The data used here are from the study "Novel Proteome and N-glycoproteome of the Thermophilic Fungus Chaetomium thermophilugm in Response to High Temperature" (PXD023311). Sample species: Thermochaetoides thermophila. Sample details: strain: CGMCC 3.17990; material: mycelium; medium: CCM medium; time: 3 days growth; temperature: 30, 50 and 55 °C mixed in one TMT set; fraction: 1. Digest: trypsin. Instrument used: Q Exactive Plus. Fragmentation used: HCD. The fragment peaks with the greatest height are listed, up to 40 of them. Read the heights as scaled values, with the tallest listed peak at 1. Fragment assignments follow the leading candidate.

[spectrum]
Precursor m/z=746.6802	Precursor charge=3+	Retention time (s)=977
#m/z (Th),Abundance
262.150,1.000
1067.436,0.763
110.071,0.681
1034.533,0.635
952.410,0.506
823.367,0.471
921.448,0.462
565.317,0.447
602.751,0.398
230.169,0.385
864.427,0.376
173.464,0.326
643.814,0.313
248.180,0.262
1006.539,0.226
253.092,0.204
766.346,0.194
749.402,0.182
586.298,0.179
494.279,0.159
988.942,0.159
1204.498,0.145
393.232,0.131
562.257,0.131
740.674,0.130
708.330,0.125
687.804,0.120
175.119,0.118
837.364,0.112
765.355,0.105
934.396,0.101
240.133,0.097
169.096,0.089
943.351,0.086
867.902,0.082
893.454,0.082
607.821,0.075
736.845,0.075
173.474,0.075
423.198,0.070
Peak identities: 175.119 [y1]; 262.150 [y2]; 562.257 [y6]; 766.346 [y8]; 823.367 [y9]; 952.410 [y10]; 1067.436 [y11]; 1204.498 [y12]; 602.751 [y12²⁺]; 687.804 [y14²⁺]; 837.364 [y17²⁺]; 393.232 [b1]; 494.279 [b2]; 565.317 [b3]; 749.402 [b5]; 864.427 [b6]; 921.448 [b7]; 1034.533 [b8]; 586.298 [b9²⁺]; 643.814 [b10²⁺]; 708.330 [b11²⁺]; 736.845 [b12²⁺]; 765.355 [b13²⁺]; 988.942 [b18²⁺]; 934.396 [y10-H2O]; 893.454 [a7]; 1006.539 [a8]; 740.674 [prec-H2O³⁺]; 169.096 [internal AP]; 253.092 [internal HD]; 423.198 [internal N(+0.98)GLH]; 110.071 [imm H]; 230.169 [whole tag]
Call: (+229.16)-YTAPSN(+0.98)GLHDEGGFGAGDSR (prob. 0.99)
Backbone bonds with an ion: 15 of 19
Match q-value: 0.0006
Source protein: Vacuolar protein sorting-associated protein 17 (CTHT_0037840, G0S876)
Position in protein: 44-63
Species: Chaetomium thermophilum
Neutral mass: 2237.019 Da
Order taken from the database: P4-S5, G15-D18